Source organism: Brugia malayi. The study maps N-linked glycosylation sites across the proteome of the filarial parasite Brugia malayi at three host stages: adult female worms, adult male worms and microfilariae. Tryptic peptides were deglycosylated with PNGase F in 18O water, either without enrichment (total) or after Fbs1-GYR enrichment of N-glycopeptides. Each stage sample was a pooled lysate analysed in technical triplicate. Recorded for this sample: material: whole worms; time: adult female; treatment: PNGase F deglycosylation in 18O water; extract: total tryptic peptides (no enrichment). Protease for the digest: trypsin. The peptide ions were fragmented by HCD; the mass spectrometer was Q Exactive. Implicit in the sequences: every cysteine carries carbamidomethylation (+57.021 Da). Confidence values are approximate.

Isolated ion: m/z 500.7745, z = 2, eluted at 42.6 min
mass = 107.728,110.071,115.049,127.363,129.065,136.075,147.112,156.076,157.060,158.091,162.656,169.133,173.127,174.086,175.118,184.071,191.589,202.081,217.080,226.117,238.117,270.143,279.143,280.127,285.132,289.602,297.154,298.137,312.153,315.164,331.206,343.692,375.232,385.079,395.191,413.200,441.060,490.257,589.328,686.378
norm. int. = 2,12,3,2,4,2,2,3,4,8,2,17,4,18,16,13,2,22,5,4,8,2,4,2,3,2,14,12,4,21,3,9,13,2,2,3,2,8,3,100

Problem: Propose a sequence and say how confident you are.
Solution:
  NSIPVDTVR (near certain)

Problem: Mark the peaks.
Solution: {"158.091": "y1-NH3", "174.086": "a2", "175.118": "y1", "184.071": "b2-H2O", "202.081": "b2", "217.080": "DT internal", "297.154": "b3-H2O", "298.137": "b3-NH3", "312.153": "PVD internal", "315.164": "b3", "343.692": "y6(2+)", "375.232": "y3", "395.191": "b4-NH3", "413.200": "PVDT internal", "490.257": "y4", "589.328": "y5", "686.378": "y6"}

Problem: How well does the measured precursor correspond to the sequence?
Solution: That is an error of -0.5 ppm, since the calculated m/z is 500.7747.

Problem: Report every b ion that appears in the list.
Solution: b2 and b3.